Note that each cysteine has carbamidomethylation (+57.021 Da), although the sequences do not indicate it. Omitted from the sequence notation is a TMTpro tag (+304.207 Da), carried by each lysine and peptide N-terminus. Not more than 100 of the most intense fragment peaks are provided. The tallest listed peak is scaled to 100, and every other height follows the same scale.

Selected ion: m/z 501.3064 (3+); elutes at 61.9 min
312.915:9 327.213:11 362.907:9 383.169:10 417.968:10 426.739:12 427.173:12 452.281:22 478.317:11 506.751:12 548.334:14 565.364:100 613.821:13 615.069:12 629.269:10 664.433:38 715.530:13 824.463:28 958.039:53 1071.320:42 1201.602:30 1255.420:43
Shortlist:
  FIVCLNK (highly likely, 90%)
PTMs: only the fixed ones
Chemical formula: C57[13C]14H118N12[15N]4O16S
Calculated mass: 1500.8984 Da
Explained intensity: 39%
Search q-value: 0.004
Source protein: DNA-dependent protein kinase catalytic subunit (PRKDC, P78527)
Location: 2360-2366
Ion assignments: 452.28 b1 | 548.33 y2-17 | 565.36 b2 | 664.43 b3 | 824.46 b4

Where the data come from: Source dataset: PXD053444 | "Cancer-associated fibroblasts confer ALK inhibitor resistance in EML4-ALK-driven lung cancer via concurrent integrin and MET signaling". Source organism: Homo sapiens. Conditions of this sample: run type: fraction series; extract: whole proteome (no phospho-enrichment); tmt channels: vehicle (DMSO) or ALK inhibitor (AL1), monoculture or coculture with fibroblasts, 4 replicates each; fraction: 08. The peptides result from digestion with trypsin. Instrument of acquisition: Q Exactive.